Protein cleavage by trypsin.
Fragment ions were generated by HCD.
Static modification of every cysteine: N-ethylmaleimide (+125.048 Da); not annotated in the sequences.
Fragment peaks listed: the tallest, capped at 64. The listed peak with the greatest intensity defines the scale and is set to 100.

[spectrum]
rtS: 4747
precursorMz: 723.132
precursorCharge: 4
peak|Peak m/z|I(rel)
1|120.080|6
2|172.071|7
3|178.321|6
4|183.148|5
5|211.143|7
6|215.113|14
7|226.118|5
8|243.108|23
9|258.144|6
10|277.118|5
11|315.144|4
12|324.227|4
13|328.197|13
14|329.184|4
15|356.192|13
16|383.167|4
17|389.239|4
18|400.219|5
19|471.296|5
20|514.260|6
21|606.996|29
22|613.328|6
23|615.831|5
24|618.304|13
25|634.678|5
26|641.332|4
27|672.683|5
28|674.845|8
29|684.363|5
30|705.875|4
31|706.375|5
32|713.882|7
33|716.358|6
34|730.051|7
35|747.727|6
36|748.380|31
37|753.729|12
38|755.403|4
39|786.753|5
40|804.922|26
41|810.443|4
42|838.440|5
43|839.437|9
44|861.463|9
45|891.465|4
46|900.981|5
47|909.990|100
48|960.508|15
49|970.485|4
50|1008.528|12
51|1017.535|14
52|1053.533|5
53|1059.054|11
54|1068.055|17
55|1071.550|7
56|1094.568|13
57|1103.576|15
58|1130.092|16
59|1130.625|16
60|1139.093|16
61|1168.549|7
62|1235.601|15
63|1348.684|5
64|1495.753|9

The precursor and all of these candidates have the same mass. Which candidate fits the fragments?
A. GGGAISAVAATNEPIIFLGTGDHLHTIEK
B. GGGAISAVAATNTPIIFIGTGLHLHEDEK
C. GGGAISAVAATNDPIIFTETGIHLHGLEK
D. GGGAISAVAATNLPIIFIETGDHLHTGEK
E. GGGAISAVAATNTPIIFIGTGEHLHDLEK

Result: E, GGGAISAVAATNTPIIFIGTGEHLHDLEK. b and y ions matched to peaks: 14 for A, 24 for B, 14 for C, 13 for D and 26 for E.

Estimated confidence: 99%
Labelled peaks: 389.239 is y3 +LEK, 891.465 is y7, 1235.601 is y11, 618.304 is y11 2+, 1348.684 is y12 +I, 674.845 is y12 2+, 1495.753 is y13 +F, 748.380 is y13 2+, 804.922 is y14 2+ +I, 861.463 is y15 2+ +I, 909.990 is y16 2+ +P, 606.996 is y16 3+, 960.508 is y17 2+ +T, 1017.535 is y18 2+ +N, 1068.055 is y19 2+ +T, 1103.576 is y20 2+ +A, 1139.093 is y21 2+ +A, 172.071 is b3 +GGG, 243.108 is b4 +A, 356.192 is b5 +I, 514.260 is b7 +SA, 613.328 is b8 +V, 684.363 is b9 +A, 755.403 is b10 +A, 970.485 is b12 +TN, 1071.550 is b13 +T, 258.144 is y2-H2O, 900.981 is y16-H2O 2+, 1008.528 is y18-H2O 2+, 1059.054 is y19-H2O 2+, 1094.568 is y20-H2O 2+, 1130.092 is y21-H2O 2+, 838.440 is b11-H2O, 1053.533 is b13-H2O, 215.113 is a4, 328.197 is a5, 183.148 is int. PI-CO, 211.143 is int. PI, 324.227 is int. PII, 329.184 is int. GAIS, 471.296 is int. PIIF, 120.080 is imm(F)